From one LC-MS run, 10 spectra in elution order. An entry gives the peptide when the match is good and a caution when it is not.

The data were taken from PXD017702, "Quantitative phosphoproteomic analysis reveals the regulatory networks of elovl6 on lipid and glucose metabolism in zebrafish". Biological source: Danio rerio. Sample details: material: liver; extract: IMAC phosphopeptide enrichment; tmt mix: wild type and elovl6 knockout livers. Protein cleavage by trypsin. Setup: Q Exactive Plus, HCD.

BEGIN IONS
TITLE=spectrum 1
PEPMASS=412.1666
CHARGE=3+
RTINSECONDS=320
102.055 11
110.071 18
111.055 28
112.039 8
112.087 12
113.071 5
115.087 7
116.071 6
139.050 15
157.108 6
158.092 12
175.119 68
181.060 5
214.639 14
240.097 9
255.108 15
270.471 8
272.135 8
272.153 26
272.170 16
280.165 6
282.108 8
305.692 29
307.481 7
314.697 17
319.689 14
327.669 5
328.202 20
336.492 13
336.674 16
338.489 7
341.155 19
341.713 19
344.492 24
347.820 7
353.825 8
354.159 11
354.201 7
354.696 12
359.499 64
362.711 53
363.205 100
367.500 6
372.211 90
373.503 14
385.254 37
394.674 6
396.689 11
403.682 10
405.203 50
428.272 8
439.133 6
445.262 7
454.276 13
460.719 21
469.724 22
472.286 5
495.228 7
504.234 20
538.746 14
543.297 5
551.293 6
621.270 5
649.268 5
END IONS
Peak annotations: 102.055 is a1 | 110.071 is Imm-H | 112.087 is Imm-R-NH3 | 157.108 is y1-H2O | 158.092 is y1-NH3 | 175.119 is y1 | 214.639 is y3++ | 270.471 is y6+++ | 272.153 is y4++ | 272.170 is y2 | 327.669 is y5-H2O++ | 336.674 is y5++ | 396.689 is y6-NH3++ | 405.203 is y6++ | 428.272 is y3 | 460.719 is y7-H2O++ | 469.724 is y7++ | 504.234 is y8-H3PO4++ | 543.297 is y4
Ranked matches: {"(+42.01)-SS(+79.97)EHEDRPR": "90%", "(+42.01)-S(+79.97)SEHEDRPR": "10%"}
The peaks do not settle the modification site.
Modified residues: acetylation on the N-terminus and phosphorylation on S2 | Elemental formula: C45H72N17O22P | Cleavages seen: 7 of 8 | Species: Danio rerio | Observed mass: 1233.478 Da

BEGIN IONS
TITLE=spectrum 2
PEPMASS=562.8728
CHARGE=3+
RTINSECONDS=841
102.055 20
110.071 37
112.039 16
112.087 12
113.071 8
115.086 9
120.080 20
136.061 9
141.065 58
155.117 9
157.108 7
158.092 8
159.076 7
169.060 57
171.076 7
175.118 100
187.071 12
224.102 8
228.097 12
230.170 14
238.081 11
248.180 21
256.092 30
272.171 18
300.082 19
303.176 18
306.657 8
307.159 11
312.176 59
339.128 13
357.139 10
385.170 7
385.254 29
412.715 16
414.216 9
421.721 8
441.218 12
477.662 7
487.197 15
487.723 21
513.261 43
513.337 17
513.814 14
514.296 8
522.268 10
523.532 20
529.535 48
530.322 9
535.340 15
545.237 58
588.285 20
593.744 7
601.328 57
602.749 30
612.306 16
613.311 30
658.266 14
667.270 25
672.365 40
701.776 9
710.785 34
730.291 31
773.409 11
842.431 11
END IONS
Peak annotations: 102.055 is a1 | 110.071 is Imm-H | 112.087 is Imm-R-NH3 | 120.080 is Imm-F | 157.108 is y1-H2O | 158.092 is y1-NH3 | 159.076 is a2 | 169.060 is b2-H2O | 175.118 is y1 | 187.071 is b2 | 256.092 is b3-H3PO4 | 312.176 is y2 | 441.218 is y3 | 487.723 is y7++ | 545.237 is y8++ | 588.285 is y4 | 593.744 is y9-H2O++ | 602.749 is y9++ | 658.266 is y10-H2O++ | 667.270 is y10++ | 701.776 is y11-H3PO4++ | 730.291 is y12-H3PO4++
Ranked matches: {"(+42.01)-SGS(+79.97)EDDRDDFEHR": "85%", "(+42.01)-S(+79.97)GSEDDRDDFEHR": "10%"}
The peaks do not settle the modification site.
Modified residues: acetylation on the N-terminus and phosphorylation on S3 | Elemental formula: C63H92N21O32P | Cleavages seen: 9 of 12 | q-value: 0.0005 | Species: Danio rerio | Observed mass: 1685.597 Da

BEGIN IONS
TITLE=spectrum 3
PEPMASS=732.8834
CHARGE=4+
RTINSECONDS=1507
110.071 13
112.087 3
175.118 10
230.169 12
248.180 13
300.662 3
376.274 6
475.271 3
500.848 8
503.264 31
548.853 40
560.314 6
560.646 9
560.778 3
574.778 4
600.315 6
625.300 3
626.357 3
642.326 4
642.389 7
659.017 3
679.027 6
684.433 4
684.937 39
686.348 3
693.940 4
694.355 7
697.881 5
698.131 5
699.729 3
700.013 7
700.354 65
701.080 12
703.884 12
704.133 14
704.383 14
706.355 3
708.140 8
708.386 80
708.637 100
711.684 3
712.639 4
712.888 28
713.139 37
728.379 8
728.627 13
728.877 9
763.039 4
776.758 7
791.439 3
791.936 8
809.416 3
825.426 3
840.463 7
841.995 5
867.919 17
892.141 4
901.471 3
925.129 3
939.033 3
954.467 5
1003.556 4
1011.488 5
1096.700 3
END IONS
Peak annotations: 110.071 is Imm-H | 112.087 is Imm-R-NH3 | 175.118 is y1 | 230.169 is tag ion | 475.271 is a3 | 503.264 is b3 | 548.853 is y8++ | 560.646 is y12+++ | 574.778 is b9++ | 600.315 is b4 | 625.300 is b10++ | 642.389 is y6 | 659.017 is y15+++ | 708.386 is prec-H3PO4++++ | 708.637 is prec-H3PO4++++ 13C | 728.379 is prec-H2O++++ | 728.627 is prec-NH3++++ | 728.877 is prec-NH3++++ 13C | 763.039 is b16+++ | 809.416 is y19+++ | 825.426 is b6 | 840.463 is y12++ | 841.995 is y13-H3PO4++ | 867.919 is b14-H3PO4++ | 939.033 is y15-H3PO4++ | 954.467 is b7 | 1003.556 is y16-H3PO4++ | 1011.488 is b8 | 1096.700 is y8
Ranked matches: {"(+229.16)-SGEPPQEGHTYPRS(+79.97)PK(+229.16)PGLLSR": "90%"}
Modified residues: a TMT 6/10/11-plex tag on the N-terminus, phosphorylation on S14 and a TMT 6/10/11-plex tag on K16 | Elemental formula: C120[13C]8H205N34[15N]2O40P | Cleavages seen: 10 of 21 | Species: Danio rerio | Observed mass: 2927.504 Da

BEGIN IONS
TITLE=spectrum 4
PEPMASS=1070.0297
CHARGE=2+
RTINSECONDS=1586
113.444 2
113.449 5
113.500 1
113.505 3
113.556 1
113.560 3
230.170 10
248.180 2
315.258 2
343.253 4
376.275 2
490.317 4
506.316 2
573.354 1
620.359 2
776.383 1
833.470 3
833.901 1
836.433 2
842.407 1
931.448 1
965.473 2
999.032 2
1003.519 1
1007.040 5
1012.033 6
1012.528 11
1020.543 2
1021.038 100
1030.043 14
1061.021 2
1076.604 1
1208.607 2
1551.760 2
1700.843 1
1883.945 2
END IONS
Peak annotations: 230.170 is tag ion | 315.258 is a1 | 343.253 is b1 | 376.275 is y1 | 490.317 is y2 | 506.316 is b2 | 573.354 is y3-H3PO4 | 620.359 is b3 | 776.383 is b11-H3PO4++ | 833.470 is y5-H3PO4 | 836.433 is b5 | 931.448 is y5 | 965.473 is b6 | 1021.038 is prec-H3PO4++ | 1061.021 is prec-H2O++ | 1076.604 is y7-H3PO4 | 1208.607 is b8 | 1551.760 is b11-H3PO4
Ranked matches: {"(+229.16)-LYNSEESRPYT(+79.97)NK(+229.16)": "99%"}
Modified residues: a TMT 6/10/11-plex tag on the N-terminus, phosphorylation on T11 and a TMT 6/10/11-plex tag on K13 | Elemental formula: C85[13C]8H146N21[15N]2O32P | Cleavages seen: 8 of 12 | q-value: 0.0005 | Observed mass: 2138.045 Da

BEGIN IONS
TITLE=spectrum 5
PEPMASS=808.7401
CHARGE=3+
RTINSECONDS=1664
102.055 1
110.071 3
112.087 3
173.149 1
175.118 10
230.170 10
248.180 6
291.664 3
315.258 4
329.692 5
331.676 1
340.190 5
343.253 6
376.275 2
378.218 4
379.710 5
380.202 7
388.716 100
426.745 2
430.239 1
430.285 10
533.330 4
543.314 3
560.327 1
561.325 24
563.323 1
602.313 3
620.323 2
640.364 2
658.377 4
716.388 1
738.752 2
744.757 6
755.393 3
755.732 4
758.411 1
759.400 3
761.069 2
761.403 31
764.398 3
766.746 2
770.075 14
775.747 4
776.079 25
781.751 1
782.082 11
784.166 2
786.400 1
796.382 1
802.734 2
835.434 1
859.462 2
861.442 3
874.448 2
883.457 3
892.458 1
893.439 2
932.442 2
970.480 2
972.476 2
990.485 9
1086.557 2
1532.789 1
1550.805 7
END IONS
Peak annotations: 110.071 is Imm-H | 112.087 is Imm-R-NH3 | 175.118 is y1 | 230.170 is tag ion | 291.664 is y4++ | 315.258 is a1 | 331.676 is y5-NH3++ | 340.190 is y5++ | 343.253 is b1 | 380.202 is y6-NH3++ | 388.716 is y6++ | 430.239 is y7-H3PO4++ | 430.285 is b2 | 533.330 is a3 | 543.314 is b3-H2O | 561.325 is b3 | 602.313 is PPHNR internal | 640.364 is b4-H2O | 658.377 is b4 | 759.400 is y6-NH3 | 776.079 is prec-H3PO4+++ | 786.400 is y14-H3PO4++ | 802.734 is prec-H2O+++ | 859.462 is y7-H3PO4 | 883.457 is y16-H3PO4++ | 932.442 is y16++ | 1550.805 is b13-H3PO4
Ranked matches: {"(+229.16)-LSMPPPPTTTNTT(+79.97)PPHNRR": "95%"}
Modified residues: a TMT 6/10/11-plex tag on the N-terminus and phosphorylation on T13 | Elemental formula: C98[13C]4H168N30[15N]O33PS | Cleavages seen: 8 of 18 | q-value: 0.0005 | Species: Danio rerio | Observed mass: 2423.198 Da

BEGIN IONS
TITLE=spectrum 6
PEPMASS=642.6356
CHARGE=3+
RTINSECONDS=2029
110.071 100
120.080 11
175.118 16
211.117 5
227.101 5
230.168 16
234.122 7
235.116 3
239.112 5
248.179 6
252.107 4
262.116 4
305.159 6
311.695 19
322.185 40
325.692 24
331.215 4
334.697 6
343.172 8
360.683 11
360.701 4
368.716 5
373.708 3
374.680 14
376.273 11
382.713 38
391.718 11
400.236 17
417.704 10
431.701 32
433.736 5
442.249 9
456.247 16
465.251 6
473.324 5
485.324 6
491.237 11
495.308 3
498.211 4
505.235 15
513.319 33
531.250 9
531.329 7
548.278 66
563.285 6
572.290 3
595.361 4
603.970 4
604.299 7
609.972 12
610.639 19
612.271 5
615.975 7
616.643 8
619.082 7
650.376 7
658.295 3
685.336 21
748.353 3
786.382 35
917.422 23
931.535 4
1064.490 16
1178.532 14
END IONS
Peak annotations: 110.071 is Imm-H | 120.080 is Imm-F | 175.118 is y1 | 211.117 is TH-CO internal | 227.101 is PE internal | 230.168 is tag ion | 234.122 is NF-CO internal | 235.116 is HP internal | 239.112 is TH internal | 252.107 is HN internal | 262.116 is NF internal | 305.159 is y2-NH3 | 322.185 is y2 | 325.692 is b4-H3PO4++ | 331.215 is b1 | 343.172 is y5++ | 374.680 is b4++ | 382.713 is b5-H3PO4++ | 400.236 is b2-H3PO4 | 431.701 is b5++ | 456.247 is b6-H3PO4++ | 498.211 is b2 | 505.235 is b6++ | 513.319 is b3-H3PO4 | 531.250 is y4-NH3 | 548.278 is y4 | 572.290 is b8-H3PO4++ | 609.972 is prec-H3PO4+++ | 612.271 is b8-H2O++ | 650.376 is b4-H3PO4 | 658.295 is y10++ | 685.336 is y5 | 748.353 is b4 | 786.382 is y6 | 917.422 is y7 | 1064.490 is y8 | 1178.532 is y9
Ranked matches: {"(+229.16)-TS(+79.97)IHNFMTHPEFR": "90%", "(+229.16)-T(+79.97)SIHNFMTHPEFR": "5%"}
The peaks do not settle the modification site.
Modified residues: a TMT 6/10/11-plex tag on the N-terminus and phosphorylation on S2 | Elemental formula: C80[13C]4H126N22[15N]O25PS | Cleavages seen: 11 of 12 | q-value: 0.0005 | Observed mass: 1924.885 Da

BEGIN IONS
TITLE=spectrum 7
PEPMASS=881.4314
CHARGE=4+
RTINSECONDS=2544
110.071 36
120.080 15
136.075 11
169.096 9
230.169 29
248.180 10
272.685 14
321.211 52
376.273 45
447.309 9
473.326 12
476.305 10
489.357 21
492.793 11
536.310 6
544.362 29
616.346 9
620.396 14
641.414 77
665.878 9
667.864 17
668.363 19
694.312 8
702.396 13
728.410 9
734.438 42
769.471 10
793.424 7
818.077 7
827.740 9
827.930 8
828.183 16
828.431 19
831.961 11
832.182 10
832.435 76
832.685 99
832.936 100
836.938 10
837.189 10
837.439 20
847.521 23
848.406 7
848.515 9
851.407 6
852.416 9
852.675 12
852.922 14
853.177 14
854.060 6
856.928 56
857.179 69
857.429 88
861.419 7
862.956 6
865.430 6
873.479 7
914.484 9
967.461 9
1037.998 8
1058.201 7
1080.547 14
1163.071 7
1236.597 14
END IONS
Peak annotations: 110.071 is Imm-H | 230.169 is tag ion | 376.273 is y1 | 489.357 is y2 | 492.793 is y6++ | 536.310 is y7++ | 616.346 is b4 | 620.396 is y3 | 665.878 is b8++ | 734.438 is y4 | 793.424 is b11-H3PO4++ | 847.521 is y5 | 856.928 is prec-H3PO4++++ | 857.179 is prec-H3PO4++++ 13C | 857.429 is prec-H3PO4++++ 13C2 | 914.484 is b13-H3PO4++
Ranked matches: {"(+229.16)-ISEGK(+229.16)EEVGES(+79.97)ELTES(+79.97)ESHLNMLK(+229.16)": "50%", "(+229.16)-ISEGK(+229.16)EEVGES(+79.97)ELT(+79.97)ESESHLNMLK(+229.16)": "30%", "(+229.16)-ISEGK(+229.16)EEVGES(+79.97)ELTESES(+79.97)HLNMLK(+229.16)": "5%", "anything else": "15%"}
The peaks do not settle the modification site.
Species: Danio rerio | Observed mass: 3521.696 Da

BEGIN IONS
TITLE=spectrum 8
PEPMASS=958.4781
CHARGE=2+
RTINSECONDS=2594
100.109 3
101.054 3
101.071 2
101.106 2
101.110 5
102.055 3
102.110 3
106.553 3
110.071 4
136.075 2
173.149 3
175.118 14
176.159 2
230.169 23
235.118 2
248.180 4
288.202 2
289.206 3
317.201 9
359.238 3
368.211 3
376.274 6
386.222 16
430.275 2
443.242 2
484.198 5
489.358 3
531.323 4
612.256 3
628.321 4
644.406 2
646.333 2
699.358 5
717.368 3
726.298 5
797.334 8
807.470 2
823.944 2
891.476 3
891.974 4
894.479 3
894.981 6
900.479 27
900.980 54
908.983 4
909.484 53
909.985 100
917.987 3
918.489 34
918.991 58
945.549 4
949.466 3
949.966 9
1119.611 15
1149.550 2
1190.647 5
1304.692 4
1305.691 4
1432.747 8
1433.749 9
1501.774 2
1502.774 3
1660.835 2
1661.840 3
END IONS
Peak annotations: 101.071 is Imm-Q | 136.075 is Imm-Y | 175.118 is y1 | 230.169 is tag ion | 288.202 is y2 | 289.206 is a1 | 317.201 is b1 | 359.238 is y3 | 386.222 is b2-H3PO4 | 430.275 is y4 | 443.242 is b3-H3PO4 | 484.198 is b2 | 531.323 is y5 | 612.256 is b4 | 628.321 is b5-H3PO4 | 644.406 is y6 | 699.358 is b6-H3PO4 | 726.298 is b5 | 797.334 is b6 | 807.470 is y7 | 909.484 is prec-H3PO4++ | 909.985 is prec-H3PO4++ 13C | 949.466 is prec-H2O++ | 949.966 is prec-NH3++ | 1119.611 is y10 | 1190.647 is y11 | 1304.692 is y12 | 1305.691 is y12 13C | 1432.747 is y14 | 1433.749 is y14 13C | 1501.774 is y15-H3PO4 | 1502.774 is y15-H3PO4 13C
Ranked matches: {"(+229.16)-SS(+79.97)GANAPSQYITAALR": "98%"}
Modified residues: a TMT 6/10/11-plex tag on the N-terminus and phosphorylation on S2 | Elemental formula: C76[13C]4H132N22[15N]O29P | Cleavages seen: 12 of 15 | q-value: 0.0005 | Species: Danio rerio | Observed mass: 1914.942 Da

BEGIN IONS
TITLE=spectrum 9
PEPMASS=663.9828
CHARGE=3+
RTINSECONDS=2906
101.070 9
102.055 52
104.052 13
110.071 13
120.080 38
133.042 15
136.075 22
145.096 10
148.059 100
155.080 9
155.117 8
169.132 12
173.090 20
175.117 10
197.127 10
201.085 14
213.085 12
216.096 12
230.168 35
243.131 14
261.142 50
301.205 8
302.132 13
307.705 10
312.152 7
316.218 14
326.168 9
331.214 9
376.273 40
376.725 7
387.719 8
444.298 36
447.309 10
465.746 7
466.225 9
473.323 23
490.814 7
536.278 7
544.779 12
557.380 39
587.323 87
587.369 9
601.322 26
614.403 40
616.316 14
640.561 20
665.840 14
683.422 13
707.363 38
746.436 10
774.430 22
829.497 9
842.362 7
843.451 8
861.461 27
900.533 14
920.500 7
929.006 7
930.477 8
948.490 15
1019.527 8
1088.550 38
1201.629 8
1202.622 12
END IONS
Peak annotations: 102.055 is Imm-E | 133.042 is Imm-C(cam) | 148.059 is y1 | 230.168 is tag ion | 243.131 is y2-H2O | 261.142 is y2 | 302.132 is ETA internal | 331.214 is b1 | 444.298 is b2 | 557.380 is b3 | 614.403 is b4 | 746.436 is a5 | 774.430 is b5 | 843.451 is b6-H2O | 861.461 is b6 | 920.500 is a7 | 930.477 is b7-H2O | 948.490 is b7 | 1019.527 is b8 | 1088.550 is b9-H3PO4 | 1201.629 is b10-H3PO4 | 1202.622 is b10-H3PO4 13C
Ranked matches: {"(+229.16)-TLLGC(+57.02)SSAS(+79.97)IETAELE": "98%"}
Modified residues: a TMT 6/10/11-plex tag on the N-terminus, carbamidomethylation on C5 and phosphorylation on S9 | Elemental formula: C77[13C]4H138N18[15N]O34PS | Cleavages seen: 10 of 15 | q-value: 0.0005 | Species: Danio rerio | Observed mass: 1988.927 Da

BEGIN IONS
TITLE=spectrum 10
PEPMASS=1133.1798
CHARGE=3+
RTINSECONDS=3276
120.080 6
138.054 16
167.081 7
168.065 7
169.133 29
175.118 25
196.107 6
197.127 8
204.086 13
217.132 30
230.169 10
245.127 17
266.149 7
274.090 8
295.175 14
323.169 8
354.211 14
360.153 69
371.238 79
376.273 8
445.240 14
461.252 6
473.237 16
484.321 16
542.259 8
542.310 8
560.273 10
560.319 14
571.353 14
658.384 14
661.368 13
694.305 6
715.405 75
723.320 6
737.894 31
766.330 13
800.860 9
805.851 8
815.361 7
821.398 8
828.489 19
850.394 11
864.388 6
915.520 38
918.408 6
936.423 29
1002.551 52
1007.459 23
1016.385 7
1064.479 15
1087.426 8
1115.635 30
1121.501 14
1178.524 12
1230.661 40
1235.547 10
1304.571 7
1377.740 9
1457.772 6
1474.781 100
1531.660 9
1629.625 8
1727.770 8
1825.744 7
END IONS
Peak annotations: 120.080 is Imm-F | 169.133 is PV-CO internal | 175.118 is y1 | 197.127 is PV internal | 217.132 is PF-CO internal | 230.169 is tag ion | 245.127 is PF internal | 354.211 is y3-NH3 | 360.153 is PFD internal | 371.238 is y3 | 461.252 is b3 | 473.237 is PFDL internal | 484.321 is y4 | 542.310 is b4-H2O | 560.319 is b4 | 571.353 is y5 | 658.384 is y6 | 661.368 is b5 | 715.405 is y7 | 737.894 is y14++ | 821.398 is b6 | 828.489 is y8 | 915.520 is y9 | 918.408 is b7-H2O | 936.423 is b7 | 1002.551 is y10 | 1007.459 is b8 | 1064.479 is b9 | 1115.635 is y11 | 1121.501 is b10 | 1178.524 is b11 | 1230.661 is y12 | 1235.547 is b12 | 1304.571 is b13-H3PO4 | 1377.740 is y13 | 1474.781 is y14 | 1629.625 is b16-H3PO4 | 1825.744 is b18-H3PO4
Ranked matches: {"(+229.16)-GSSVTC(+57.02)DAGGGGS(+79.97)TGS(+79.97)PVPFDLSSIGSSLPVR": "70%", "(+229.16)-GSSVTC(+57.02)DAGGGGST(+79.97)GS(+79.97)PVPFDLSSIGSSLPVR": "15%", "(+229.16)-GSSVTC(+57.02)DAGGGGS(+79.97)T(+79.97)GSPVPFDLSSIGSSLPVR": "5%", "(+229.16)-GSSVTC(+57.02)DAGGGGS(+79.97)T(+79.97)GSPVPFDLSSLGSSLPVR": "5%"}
Observed mass: 3396.518 Da